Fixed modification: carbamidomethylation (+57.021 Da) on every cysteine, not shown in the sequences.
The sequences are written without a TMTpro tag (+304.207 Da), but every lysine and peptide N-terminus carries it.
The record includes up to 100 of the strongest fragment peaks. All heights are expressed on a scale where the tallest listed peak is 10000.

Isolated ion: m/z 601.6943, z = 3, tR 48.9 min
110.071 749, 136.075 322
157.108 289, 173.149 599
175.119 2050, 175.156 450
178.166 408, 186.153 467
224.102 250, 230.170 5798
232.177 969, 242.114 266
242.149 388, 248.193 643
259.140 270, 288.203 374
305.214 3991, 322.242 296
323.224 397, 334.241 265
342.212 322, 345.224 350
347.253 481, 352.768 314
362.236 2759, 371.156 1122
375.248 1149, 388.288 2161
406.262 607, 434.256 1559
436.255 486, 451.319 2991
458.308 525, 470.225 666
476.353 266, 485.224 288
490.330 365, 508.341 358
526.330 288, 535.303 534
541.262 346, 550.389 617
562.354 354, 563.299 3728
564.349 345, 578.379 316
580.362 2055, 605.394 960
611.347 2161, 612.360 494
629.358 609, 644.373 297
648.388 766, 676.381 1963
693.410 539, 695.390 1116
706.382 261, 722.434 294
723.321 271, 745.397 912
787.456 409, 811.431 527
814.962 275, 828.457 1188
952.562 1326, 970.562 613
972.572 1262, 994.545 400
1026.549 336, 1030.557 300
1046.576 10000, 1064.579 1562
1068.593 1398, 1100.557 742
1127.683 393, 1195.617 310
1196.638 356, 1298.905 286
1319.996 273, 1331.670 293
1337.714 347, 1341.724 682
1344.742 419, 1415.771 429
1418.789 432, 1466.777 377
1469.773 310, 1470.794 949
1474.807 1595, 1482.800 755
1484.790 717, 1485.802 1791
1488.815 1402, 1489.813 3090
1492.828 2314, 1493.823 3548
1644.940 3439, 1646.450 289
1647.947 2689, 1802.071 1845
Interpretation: EEIKDEK
Confidence: high
Other contenders: none
Formula: C61[13C]21H138N12[15N]6O25
Monoisotopic mass: 1802.0607 Da
Error: +0.2 ppm
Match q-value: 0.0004
Taxon: Mus musculus
Observed mass: 1802.061 Da
Order not fixed by the main ion series: none
Ions assigned: 305.214: tag ion | 563.299: b2 | 451.319: y1 | 580.362: y2 | 676.381: b3 | 434.256: b1 | 695.390: y3 | 648.388: a3 | 406.262: a1 | 535.303: a2 | 612.360: b5^2+ | 1127.683: y4 | 562.354: y2-18 | 564.349: y4^2+

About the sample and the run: Taxonomy: Mus musculus. Conditions of this sample: material: chondrocytes; extract: total protein (unenriched); fraction: 08. Digestion of the proteins employed trypsin. What were the spectra measured on? Orbitrap Fusion Lumos.